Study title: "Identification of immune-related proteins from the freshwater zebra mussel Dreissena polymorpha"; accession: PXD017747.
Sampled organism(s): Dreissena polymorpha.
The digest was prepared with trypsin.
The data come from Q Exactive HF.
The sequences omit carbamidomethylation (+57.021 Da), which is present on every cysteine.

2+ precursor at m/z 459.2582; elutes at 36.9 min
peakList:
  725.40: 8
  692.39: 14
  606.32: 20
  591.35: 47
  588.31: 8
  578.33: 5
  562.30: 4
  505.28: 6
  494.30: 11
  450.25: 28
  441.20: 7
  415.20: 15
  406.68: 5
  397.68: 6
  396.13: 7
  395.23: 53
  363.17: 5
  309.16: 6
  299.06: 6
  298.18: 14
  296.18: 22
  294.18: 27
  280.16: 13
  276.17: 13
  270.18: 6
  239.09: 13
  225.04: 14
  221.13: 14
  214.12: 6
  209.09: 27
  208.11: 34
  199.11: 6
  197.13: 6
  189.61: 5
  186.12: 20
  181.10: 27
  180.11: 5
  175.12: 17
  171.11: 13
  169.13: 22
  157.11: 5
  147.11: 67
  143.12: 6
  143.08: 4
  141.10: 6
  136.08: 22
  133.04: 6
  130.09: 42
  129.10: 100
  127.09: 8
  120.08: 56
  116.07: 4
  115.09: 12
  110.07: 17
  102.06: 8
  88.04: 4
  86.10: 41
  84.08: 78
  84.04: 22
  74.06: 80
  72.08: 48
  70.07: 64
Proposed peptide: QPTPVTFK (0.99)
Mods: none
Chemical formula: C43H68N10O12
Matched intensity: 75%
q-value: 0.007
Protein match: Uncharacterized protein (DPMN_186528, A0A9D4DNF8)
Protein positions: 252-259
Species: Dreissena polymorpha
Peak labels: {"y1-H2O+": 129.10, "immonium T": 74.06, "immonium K-NH3": 84.08, "y1+": 147.11, "immonium P": 70.07, "immonium F": 120.08, "y3+": 395.23, "immonium V": 72.08, "y5+": 591.35, "y1-NH3+": 130.09, "b2-H2O+": 208.11, "parent-H2O++": 450.25, "y2+": 294.18, "internal PT-H2O": 181.10, "b2-NH3+": 209.09, "internal PV-CO": 169.13, "immonium Q-NH3": 84.04, "y5++": 296.18, "b6-H2O+": 606.32, "internal TPV": 298.18, "y6+": 692.39, "internal PT-CO": 171.11, "internal TPV-H2O": 280.16, "y2-H2O+": 276.17, "y4+": 494.30, "b3-H2O+": 309.16, "internal PT": 199.11, "b5-H2O+": 505.28, "internal PV": 197.13}